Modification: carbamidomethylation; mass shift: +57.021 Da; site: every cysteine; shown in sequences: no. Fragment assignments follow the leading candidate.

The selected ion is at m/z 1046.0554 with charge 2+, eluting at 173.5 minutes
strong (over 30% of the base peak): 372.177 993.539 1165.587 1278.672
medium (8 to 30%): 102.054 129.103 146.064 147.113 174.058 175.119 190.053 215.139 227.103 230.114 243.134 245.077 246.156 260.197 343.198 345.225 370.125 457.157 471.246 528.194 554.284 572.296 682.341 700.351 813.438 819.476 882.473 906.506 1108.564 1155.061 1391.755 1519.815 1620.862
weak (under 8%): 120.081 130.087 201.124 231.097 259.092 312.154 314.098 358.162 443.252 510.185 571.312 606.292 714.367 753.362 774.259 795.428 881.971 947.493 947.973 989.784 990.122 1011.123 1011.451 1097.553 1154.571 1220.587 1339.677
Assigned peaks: 175.119 [y1], 246.156 [y2], 345.225 [y3], 819.476 [y7], 906.506 [y8], 993.539 [y9], 1108.564 [y10], 1165.587 [y11], 1278.672 [y12], 1391.755 [y13], 1519.815 [y14], 1620.862 [y15], 243.134 [b2], 372.177 [b3], 471.246 [b4], 572.296 [b5], 700.351 [b6], 813.438 [b7], 554.284 [b5-18], 682.341 [b6-18], 795.428 [b7-18], 215.139 [a2], 443.252 [a4], 201.124 [VT internal], 230.114 [TQ internal], 231.097 [EE-28 internal], 259.092 [EE internal], 343.198 [TQI internal], 358.162 [EEV internal], 102.054 [Imm-E]
Leading candidate: LEEVTQILGDSSPYTLVAR
Match confidence: 99%
Formula: C92H151N23O32
Cleavages seen: 14 of 18
Species: Gallus gallus
Measured neutral mass: 2090.096 Da
Order not fixed by the main ion series: L1-E2, P13-L16

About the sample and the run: Conditions of this sample: organism: Gallus gallus; fraction: high-pH fraction 7. Protease for the digest: trypsin. Instrument: Q Exactive, HCD.